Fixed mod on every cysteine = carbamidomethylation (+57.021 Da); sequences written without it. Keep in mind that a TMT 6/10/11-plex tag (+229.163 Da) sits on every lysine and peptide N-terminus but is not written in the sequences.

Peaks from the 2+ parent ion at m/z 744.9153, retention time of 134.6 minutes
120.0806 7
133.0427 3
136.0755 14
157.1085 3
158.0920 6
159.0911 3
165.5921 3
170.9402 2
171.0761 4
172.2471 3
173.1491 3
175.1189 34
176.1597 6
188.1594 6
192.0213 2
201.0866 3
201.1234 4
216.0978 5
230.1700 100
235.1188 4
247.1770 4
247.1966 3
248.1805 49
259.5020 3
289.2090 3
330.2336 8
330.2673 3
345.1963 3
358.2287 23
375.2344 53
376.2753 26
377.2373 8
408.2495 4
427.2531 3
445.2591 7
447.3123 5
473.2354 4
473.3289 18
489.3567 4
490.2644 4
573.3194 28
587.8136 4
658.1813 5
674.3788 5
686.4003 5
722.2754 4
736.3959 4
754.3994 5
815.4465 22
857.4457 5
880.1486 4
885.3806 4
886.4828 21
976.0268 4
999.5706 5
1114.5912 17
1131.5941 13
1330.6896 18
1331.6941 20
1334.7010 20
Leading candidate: QSQLEALDSLR
Estimated probability: 0.99
Also possible: none in contention
Mods: only the fixed ones | Chemical formula: C60[13C]4H110N17[15N]O22 | Calculated mass: 1487.8147 Da | Intensity explained: 55% | Bond coverage: 9 of 10 | Protein: Protein strawberry notch homolog 2 (SBNO2, Q9Y2G9) | Position in protein: 1101-1111 | Neutral mass: 1487.816 Da
Fragment assignments: 175.1189 -> y1; 375.2344 -> y3; 490.2644 -> y4; 674.3788 -> y6; 1131.5941 -> y10; 358.2287 -> b1; 445.2591 -> b2; 573.3194 -> b3; 686.4003 -> b4; 815.4465 -> b5; 886.4828 -> b6; 999.5706 -> b7; 1114.5912 -> b8; 157.1085 -> y1-H2O; 158.0920 -> y1-NH3; 473.2354 -> y4-NH3; 427.2531 -> b2-H2O; 330.2336 -> a1; 736.3959 -> parent-NH3^2; 230.1700 -> intact tag

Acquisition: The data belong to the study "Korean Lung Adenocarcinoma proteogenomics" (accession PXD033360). The sample was taken from Homo sapiens. Recorded for this sample: material: lung tissue; clinical group: never-smoker lung adenocarcinoma without EGFR or ALK alteration; extract: tryptic peptides, high-pH reversed-phase fraction, global proteome; fraction: 5. Cleavage enzyme: trypsin. The instrument in this experiment was Q Exactive; ions were fragmented by HCD.